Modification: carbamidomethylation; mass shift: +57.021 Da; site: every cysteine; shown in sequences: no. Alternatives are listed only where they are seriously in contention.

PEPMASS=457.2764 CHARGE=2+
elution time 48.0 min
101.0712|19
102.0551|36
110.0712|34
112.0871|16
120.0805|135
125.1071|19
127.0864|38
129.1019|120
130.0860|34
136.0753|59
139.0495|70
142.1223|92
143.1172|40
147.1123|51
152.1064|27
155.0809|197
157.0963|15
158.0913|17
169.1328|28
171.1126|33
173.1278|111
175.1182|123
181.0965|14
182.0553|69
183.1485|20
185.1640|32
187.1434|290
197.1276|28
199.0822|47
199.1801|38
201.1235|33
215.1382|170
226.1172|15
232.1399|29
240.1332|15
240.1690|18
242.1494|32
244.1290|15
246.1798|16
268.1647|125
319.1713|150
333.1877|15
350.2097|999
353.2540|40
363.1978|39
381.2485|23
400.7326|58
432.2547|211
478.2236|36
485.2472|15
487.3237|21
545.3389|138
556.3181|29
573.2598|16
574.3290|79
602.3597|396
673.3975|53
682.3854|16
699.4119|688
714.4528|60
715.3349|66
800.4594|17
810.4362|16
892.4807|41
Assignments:
- y1, 175.1182
- y2, 232.1399
- y3, 319.1713
- y4, 432.2547
- y5, 545.3389
- y6, 602.3597
- y7, 699.4119
- y7^2, 350.2097
- y8, 800.4594
- y8^2, 400.7326
- b2, 215.1382
- y1-NH3, 158.0913
- y7-NH3, 682.3854
- b2-H2O, 197.1276
- a2, 187.1434
- int PG-CO, 127.0864
- int GL-CO, 143.1172
- int PG, 155.0809
- int GL, 171.1126
- int IS-CO, 173.1278
- int IS, 201.1235
- int PGL, 268.1647
- int PGLI, 381.2485
- imm R-NH3, 112.0871
Putative IDs:
#1 ITPGLISGR [high]
PTMs: none | Theoretical neutral mass: 912.5393 Da | Intensity explained: 71% | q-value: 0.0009 | Neutral mass: 912.538 Da | Order not fixed by the main ion series: none

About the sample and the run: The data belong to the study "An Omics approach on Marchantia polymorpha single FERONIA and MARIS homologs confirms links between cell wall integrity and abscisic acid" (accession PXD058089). Sample: Marchantia polymorpha. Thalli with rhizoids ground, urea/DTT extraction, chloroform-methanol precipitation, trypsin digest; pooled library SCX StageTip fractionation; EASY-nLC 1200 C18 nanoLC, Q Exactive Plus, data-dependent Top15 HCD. Recorded for this sample: run type: fraction series; material: thallus with rhizoids; pooled conditions: Tak-1, Tak-2, Mpfer-1, Mpmri-1; extract: strong cation exchange fractionation; fraction: SCX fraction 8. The protease here was trypsin. Instrument and fragmentation method: Q Exactive Plus, HCD.